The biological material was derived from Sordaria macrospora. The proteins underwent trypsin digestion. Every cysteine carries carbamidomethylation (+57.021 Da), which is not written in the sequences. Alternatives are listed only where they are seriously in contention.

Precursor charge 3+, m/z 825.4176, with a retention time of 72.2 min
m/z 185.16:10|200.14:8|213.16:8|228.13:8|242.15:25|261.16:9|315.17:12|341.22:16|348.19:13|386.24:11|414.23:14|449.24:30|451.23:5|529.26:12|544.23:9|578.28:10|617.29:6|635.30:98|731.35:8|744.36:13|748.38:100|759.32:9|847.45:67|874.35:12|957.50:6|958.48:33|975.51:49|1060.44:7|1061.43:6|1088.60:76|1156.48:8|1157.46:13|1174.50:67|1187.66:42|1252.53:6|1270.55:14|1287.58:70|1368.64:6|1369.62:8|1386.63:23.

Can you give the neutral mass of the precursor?
2473.231 Da; that is (m/z − 1.00728) times 3.

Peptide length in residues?
24 residues.

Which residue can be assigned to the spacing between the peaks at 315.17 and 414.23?
Difference 99.06, in line with valine (V) (residue mass 99.07).

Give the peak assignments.
261.16: y2 +NK, 348.19: y3 +S, 449.24: y4 +T, 578.28: y5 +E, 635.30: y6 +G, 748.38: y7 +I, 847.45: y8 +V, 975.51: y9 +Q, 1088.60: y10 +I, 1187.66: y11 +V, 315.17: b3 +ISN, 414.23: b4 +V, 529.26: b5 +D, 744.36: b7 +SQ, 1060.44: b11, 1174.50: b12 +N, 1287.58: b13 +I, 617.29: y6-H2O, 731.35: y7-NH3, 957.50: y9-H2O, 958.48: y9-NH3, 1156.48: b12-H2O, 1157.46: b12-NH3, 1270.55: b13-NH3, 1368.64: b14-H2O, 1369.62: b14-NH3, 386.24: a4, 185.16: int. IV-CO, 200.14: int. NI-CO, 213.16: int. IV, 228.13: int. NI, 242.15: int. IQ, 341.22: int. VIQ

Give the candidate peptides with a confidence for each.
ISNVDSQGSGDNIVIQVIGETSNK (confidence 99%)

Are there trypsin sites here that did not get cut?
The peptide contains none.

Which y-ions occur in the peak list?
y2, y3, y4, y5, y6, y7, y8, y9, y10 and y11.

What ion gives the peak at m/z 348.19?
The peak at m/z 348.19 is the ion y3, which here means the last 3 residues (SNK), charge 1+.

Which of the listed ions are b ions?
b3, b4, b5, b7, b11, b12 and b13.